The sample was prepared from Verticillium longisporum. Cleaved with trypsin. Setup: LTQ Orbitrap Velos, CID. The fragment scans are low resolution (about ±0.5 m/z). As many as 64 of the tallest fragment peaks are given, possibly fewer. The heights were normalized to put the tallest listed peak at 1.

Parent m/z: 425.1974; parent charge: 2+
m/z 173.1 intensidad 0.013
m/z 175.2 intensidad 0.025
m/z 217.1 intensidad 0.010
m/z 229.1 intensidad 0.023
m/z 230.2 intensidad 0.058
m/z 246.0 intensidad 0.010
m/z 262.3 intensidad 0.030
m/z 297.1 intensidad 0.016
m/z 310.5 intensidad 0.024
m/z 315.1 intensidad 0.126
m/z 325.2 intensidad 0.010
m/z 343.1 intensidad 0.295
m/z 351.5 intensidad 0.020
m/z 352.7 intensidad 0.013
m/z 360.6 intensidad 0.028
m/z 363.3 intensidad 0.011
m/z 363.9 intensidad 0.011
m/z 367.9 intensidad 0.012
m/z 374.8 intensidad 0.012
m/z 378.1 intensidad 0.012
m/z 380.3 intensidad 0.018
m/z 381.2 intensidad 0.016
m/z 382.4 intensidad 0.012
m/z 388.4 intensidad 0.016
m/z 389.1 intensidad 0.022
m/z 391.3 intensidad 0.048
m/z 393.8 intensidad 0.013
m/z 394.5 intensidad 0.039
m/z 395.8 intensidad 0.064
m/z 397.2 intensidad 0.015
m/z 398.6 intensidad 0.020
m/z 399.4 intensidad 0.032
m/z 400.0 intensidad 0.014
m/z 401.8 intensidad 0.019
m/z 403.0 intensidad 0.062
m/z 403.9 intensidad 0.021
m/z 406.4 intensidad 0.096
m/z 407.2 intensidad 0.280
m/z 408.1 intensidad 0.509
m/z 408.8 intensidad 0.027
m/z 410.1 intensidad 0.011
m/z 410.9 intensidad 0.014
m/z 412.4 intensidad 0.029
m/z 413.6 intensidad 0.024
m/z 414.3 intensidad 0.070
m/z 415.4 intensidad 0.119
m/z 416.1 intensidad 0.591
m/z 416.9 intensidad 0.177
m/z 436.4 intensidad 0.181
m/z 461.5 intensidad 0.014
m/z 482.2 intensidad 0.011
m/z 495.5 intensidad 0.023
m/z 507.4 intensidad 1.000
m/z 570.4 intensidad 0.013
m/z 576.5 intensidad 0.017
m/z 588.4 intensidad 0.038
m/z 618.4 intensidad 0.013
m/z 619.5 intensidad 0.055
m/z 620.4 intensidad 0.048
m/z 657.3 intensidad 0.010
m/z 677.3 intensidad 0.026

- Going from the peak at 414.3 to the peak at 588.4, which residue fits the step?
  The spacing of 174.1 matches cysteine (C) with propionamide, whose residue mass is 174.0.

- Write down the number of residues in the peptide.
  Peptide length = 8 residues.

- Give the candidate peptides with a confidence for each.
  DGGIAC[Propionamide]SR
Probability correct: 90%

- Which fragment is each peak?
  {"175.2": "y1", "262.3": "y2", "436.4": "y3", "507.4": "y4", "230.2": "b3", "414.3": "b5", "588.4": "b6", "416.1": "prec-H2O++"}

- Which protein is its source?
  Uncharacterized protein (BN1708_006196, A0A0G4MIG0), residues 284 to 291.

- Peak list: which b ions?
  b3, b5 and b6.

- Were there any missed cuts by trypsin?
  None.